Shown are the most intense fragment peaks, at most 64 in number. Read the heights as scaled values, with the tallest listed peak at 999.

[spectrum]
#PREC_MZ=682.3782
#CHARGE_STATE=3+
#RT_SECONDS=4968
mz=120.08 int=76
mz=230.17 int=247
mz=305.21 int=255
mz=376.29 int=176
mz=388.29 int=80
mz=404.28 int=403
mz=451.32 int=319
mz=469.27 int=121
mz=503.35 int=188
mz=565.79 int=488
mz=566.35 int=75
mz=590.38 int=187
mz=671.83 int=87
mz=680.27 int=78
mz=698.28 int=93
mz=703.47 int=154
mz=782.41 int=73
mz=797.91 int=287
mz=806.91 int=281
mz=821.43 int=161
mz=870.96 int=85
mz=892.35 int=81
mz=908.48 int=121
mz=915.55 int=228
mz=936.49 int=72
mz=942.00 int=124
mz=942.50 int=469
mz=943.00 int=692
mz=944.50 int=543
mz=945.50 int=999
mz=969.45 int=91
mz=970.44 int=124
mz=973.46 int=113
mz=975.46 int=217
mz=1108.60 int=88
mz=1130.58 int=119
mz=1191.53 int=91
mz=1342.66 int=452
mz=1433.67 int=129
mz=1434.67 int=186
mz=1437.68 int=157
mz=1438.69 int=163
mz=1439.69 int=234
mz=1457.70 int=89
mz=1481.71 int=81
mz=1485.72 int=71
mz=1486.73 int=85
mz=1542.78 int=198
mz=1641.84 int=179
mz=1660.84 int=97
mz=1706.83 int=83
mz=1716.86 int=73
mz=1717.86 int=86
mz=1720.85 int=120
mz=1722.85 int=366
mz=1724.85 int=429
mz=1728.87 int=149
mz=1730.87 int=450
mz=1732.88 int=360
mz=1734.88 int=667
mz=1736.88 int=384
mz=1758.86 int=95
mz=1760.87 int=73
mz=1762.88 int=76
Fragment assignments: -
Candidate peptides: no peptide assigned

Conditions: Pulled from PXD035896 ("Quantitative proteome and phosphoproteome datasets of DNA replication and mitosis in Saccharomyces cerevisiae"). The sample comes from Saccharomyces cerevisiae. The proteins were cleaved with trypsin. Precursor fragmentation: HCD.